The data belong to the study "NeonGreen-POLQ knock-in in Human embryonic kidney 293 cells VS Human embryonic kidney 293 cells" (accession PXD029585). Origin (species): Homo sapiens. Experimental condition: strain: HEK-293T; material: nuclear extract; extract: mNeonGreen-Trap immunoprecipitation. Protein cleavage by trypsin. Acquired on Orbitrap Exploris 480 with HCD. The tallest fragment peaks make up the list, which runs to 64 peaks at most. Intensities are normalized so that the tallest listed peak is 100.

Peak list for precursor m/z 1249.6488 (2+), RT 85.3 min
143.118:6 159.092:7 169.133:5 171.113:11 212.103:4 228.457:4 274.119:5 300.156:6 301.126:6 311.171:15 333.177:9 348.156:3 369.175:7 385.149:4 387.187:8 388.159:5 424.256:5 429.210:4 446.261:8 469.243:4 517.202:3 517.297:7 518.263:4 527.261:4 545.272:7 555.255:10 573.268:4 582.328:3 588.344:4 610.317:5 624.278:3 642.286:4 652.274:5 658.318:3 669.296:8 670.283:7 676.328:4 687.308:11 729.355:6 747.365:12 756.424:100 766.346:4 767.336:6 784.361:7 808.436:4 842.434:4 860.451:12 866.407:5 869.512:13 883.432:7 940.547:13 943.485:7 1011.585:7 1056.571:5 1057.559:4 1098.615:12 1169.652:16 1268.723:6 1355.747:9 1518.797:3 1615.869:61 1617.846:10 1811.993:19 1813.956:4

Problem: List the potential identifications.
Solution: AVESWNPVPYSVASAAIPAAAIGEK
Confidence: almost certain, 99%

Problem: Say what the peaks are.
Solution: 756.424 [y8+], 1615.869 [y17+], 1811.993 [y19+], 1169.652 [y13+], 311.171 [int(NPV)], 940.547 [y10+], 869.512 [y9+], 1098.615 [y12+], 171.113 [b2+], 687.308 [b6+], 555.255 [b5-H2O+], 333.177 [y3+], 1355.747 [y15+], 446.261 [y4+], 669.296 [b6-H2O+], 387.187 [b4+], 545.272 [a5+], 670.283 [b6-NH3+], 159.092 [imm(W)], 883.432 [b8+], 517.297 [y5+], 784.361 [b7+], 1011.585 [y11+], 369.175 [b4-H2O+], 767.336 [b7-NH3+], 143.118 [a2+], 1268.723 [y14+], 300.156 [b3+], 866.407 [b8-NH3+], 388.159 [int(SWN)], 1056.571 [y21++], 424.256 [int(PAAAI)], 274.119 [int(SW)], 518.263 [int(PYSVA)], 573.268 [b5+], 766.346 [b7-H2O+], 212.103 [int(NP)], 808.436 [y17++], 517.202 [int(ESWN)], 348.156 [int(PYS)]